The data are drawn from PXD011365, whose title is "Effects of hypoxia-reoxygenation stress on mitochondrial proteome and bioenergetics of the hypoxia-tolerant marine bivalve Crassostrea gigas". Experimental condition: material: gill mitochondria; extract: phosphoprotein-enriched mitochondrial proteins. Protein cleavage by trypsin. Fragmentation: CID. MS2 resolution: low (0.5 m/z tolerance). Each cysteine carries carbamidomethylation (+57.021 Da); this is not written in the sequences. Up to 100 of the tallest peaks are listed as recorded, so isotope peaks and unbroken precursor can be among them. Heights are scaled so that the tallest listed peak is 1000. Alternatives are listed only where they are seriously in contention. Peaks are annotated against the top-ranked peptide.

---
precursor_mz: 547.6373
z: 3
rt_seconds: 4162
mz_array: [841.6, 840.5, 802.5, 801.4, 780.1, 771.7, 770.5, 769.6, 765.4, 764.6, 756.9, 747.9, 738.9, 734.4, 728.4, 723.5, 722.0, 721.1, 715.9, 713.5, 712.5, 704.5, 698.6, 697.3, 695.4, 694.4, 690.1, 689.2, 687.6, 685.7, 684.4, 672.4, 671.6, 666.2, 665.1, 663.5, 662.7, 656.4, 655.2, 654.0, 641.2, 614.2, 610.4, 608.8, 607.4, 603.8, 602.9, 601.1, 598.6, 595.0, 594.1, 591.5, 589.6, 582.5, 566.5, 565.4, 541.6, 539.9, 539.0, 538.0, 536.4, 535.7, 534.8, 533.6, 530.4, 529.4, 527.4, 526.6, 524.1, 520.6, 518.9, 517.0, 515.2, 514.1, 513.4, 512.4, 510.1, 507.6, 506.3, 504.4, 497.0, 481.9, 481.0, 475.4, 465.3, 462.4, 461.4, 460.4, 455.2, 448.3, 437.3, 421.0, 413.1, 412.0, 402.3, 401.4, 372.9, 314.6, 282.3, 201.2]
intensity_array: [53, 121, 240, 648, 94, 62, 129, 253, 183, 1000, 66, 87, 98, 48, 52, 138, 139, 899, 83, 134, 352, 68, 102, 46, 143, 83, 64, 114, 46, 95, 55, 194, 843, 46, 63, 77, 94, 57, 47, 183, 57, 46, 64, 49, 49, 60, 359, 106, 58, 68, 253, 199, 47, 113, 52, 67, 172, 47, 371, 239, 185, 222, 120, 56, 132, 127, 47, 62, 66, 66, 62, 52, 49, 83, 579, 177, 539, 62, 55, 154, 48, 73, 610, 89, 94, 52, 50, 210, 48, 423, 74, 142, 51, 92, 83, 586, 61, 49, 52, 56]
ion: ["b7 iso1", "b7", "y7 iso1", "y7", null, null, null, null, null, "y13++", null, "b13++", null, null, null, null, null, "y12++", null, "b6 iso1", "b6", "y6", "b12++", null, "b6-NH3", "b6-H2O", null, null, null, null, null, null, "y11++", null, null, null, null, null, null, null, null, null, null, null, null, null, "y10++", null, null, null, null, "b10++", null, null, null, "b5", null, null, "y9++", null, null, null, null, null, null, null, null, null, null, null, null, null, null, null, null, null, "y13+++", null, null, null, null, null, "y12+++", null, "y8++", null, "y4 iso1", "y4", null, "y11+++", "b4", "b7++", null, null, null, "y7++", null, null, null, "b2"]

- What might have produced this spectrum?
  LSVHQFKPEDITVK
ID confidence: 0.99
Alternatives: n/a